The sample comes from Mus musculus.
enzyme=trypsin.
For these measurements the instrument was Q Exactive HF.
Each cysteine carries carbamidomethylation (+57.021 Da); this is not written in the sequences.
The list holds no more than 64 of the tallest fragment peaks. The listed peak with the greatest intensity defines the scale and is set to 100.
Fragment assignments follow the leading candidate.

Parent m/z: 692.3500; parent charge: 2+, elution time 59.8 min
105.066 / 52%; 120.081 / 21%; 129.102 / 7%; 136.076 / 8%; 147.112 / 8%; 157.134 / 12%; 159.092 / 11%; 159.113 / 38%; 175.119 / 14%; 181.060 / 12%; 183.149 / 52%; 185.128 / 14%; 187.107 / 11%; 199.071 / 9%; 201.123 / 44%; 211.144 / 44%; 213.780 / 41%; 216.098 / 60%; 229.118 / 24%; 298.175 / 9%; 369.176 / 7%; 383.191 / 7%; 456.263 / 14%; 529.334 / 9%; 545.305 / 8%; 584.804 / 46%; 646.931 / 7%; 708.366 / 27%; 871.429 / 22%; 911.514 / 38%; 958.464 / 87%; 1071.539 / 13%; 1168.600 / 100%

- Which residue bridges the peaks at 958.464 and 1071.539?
  Observed difference: 113.075. Matching residue: leucine or isoleucine (L/I). Residue mass: 113.084.

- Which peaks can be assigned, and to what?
  175.119,y1
545.305,y5
708.366,y6
871.429,y7
958.464,y8
1071.539,y9
1168.600,y10
584.804,y10^2
216.098,b2
199.071,b2-NH3
183.149,internal PL-CO
201.123,internal LS
211.144,internal PL
298.175,internal PLS
136.076,imm. Y

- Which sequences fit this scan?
  1. SQPLSYYEAAVR [confident, 99%]

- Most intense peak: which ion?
  m/z 1168.600 is labelled y10, which refers to the last 10 residues (PLSYYEAAVR), charge 1+.

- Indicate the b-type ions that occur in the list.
  b2.

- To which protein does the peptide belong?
  Pseudouridylate synthase RPUSD2 (Rpusd2, Q149F1), residues 185 to 196.